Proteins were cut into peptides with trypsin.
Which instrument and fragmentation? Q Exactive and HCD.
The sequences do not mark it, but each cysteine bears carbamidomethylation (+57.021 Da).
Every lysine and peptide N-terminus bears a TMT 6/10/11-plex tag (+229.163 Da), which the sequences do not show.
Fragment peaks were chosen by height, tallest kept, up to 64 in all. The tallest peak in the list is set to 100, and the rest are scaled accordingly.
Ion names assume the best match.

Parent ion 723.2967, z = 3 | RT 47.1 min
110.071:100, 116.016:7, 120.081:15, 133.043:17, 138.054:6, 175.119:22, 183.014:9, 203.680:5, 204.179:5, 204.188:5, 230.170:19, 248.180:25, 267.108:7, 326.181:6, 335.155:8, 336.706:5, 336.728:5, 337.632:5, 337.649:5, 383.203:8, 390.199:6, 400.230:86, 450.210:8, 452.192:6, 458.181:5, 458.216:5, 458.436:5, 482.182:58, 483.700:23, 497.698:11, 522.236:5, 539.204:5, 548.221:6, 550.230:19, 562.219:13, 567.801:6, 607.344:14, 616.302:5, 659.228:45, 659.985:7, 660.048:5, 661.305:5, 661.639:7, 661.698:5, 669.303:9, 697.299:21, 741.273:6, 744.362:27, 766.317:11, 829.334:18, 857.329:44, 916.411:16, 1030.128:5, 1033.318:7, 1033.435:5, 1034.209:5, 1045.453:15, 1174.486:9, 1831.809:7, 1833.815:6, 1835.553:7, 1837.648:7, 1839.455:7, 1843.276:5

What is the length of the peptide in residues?
17 amino acid residues.

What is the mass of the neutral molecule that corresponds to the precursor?
M = (m/z − 1.00728) × 3 = 2166.868 Da.

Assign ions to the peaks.
175.12 [y1] | 400.23 [y4] | 616.30 [y6] | 744.36 [y8] | 916.41 [y10] | 1045.45 [y11] | 1174.49 [y12] | 390.20 [b1] | 550.23 [b2] | 697.30 [b3] | 857.33 [b4] | 497.70 [b5(2+)] | 562.22 [b6(2+)] | 741.27 [b10(2+)] | 326.18 [y3-NH3] | 383.20 [y4-NH3] | 522.24 [a2] | 669.30 [a3] | 829.33 [a4] | 267.11 [HE internal] | 110.07 [H immonium] | 120.08 [F immonium] | 133.04 [C(cam) immonium] | 230.17 [tag ion]

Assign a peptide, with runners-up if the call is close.
1) CCFCHEEGDGATDGPAR - secure

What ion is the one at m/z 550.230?
m/z: 550.230 | Ion: b2 | Description: the first 2 residues (CC), charge 1+

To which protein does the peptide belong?
Histone-lysine N-methyltransferase 2D (Kmt2d, Q6PDK2), residues 5083 to 5099.

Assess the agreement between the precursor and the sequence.
Calculation gives m/z 723.2979, hence an error of -1.7 ppm.